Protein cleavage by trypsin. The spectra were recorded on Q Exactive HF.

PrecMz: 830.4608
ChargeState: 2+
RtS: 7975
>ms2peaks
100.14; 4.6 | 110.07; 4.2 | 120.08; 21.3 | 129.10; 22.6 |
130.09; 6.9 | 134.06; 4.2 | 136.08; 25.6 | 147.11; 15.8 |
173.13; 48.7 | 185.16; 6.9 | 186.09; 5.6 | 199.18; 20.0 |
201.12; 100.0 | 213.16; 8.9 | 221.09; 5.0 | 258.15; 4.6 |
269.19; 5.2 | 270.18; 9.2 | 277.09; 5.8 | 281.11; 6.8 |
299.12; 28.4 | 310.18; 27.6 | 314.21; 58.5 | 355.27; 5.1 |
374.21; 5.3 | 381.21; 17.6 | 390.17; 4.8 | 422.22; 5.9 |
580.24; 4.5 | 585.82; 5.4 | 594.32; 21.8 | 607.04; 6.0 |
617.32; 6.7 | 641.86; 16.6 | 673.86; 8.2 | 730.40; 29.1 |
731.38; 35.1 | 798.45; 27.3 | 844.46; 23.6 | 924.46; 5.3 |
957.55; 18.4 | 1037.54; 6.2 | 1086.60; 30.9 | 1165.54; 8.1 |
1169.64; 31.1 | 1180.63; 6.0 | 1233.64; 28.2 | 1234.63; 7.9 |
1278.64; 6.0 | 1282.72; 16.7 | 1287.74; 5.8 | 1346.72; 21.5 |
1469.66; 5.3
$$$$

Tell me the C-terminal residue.
K = lysine.

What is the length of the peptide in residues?
14 residues.

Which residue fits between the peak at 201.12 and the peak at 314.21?
Taking the difference yields 113.09, in agreement with leucine or isoleucine (L/I), residue mass 113.08.

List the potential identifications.
TVIIM[+15.9949]ELIHNVAYK (prob. 99%)

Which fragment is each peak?
immonium H at 110.07, y(1)-H2O at 129.10, y(1)-NH3 at 130.09, immonium Y at 136.08, y(1) at 147.11, a(2) at 173.13, VI-CO internal at 185.16, b(2) at 201.12, VI internal at 213.16, M[+15.9949]E internal at 277.09, y(2) at 310.18, b(3) at 314.21, IIM[+15.9949] internal at 374.21, y(3) at 381.21, IM[+15.9949]E internal at 390.17, HNVA internal at 422.22, y(5) at 594.32, y(10)++ at 617.32, y(11)-CH4SO++ at 641.86, y(11)++ at 673.86, y(12)++ at 730.40, y(6) at 731.38, y(7) at 844.46, y(8) at 957.55, y(9) at 1086.60, y(10)-CH4SO at 1169.64, b(10) at 1180.63, y(11)-CH4SO at 1282.72, y(11) at 1346.72